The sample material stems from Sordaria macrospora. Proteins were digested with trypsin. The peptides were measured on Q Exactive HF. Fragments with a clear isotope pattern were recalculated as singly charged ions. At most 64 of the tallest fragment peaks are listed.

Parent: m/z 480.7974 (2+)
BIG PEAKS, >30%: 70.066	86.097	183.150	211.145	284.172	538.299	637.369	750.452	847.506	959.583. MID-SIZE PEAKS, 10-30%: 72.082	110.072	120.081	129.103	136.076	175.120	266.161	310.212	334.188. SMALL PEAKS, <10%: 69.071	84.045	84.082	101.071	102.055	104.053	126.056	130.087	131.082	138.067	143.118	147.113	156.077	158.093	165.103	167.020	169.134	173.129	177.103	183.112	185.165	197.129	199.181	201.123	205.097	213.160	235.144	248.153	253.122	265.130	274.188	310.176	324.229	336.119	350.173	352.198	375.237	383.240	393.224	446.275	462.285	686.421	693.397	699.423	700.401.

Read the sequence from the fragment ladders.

The 2+ precursor at m/z 480.7974 corresponds to a neutral mass of 959.580 Da.

The y ladder begins at 19.018 (water plus a proton) and is read from the C-terminus:
y1 175.120: +156.102 = R
y2 274.188: +99.068 = V
y3 375.237: +101.049 = T
y4 538.299: +163.062 = Y
y5 637.369: +99.070 = V
y6 750.452: +113.083 = L/I
y7 847.506: +97.054 = P
Difference between MH+ and the last y ion: 113.08 = L/I

b series, N-terminal end first, starting from the mass of a proton (1.007):
b2 211.145: +210.138 = a mass that would fit L/I + P
b3 324.229: +113.084 = L/I

The assignment is IPIVYTVR, and calculation gives its mass as 959.580 Da. The masses do not tell L from I, so that choice is not read from the ladders.

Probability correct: 99%
Annotation:
m/z 70.066: immonium P
m/z 72.082: immonium V
m/z 86.097: immonium L/I
m/z 136.076: immonium Y
m/z 158.093: y1-17
m/z 173.129: internal-TV-28
m/z 175.120: y1
m/z 183.112: internal-TV-18
m/z 183.150: a2
m/z 185.165: internal-IV-28
m/z 201.123: internal-TV
m/z 211.145: b2
m/z 213.160: internal-IV
m/z 274.188: y2
m/z 310.212: internal-PIV
m/z 324.229: b3
m/z 375.237: y3
m/z 538.299: y4
m/z 637.369: y5
m/z 750.452: y6
m/z 847.506: y7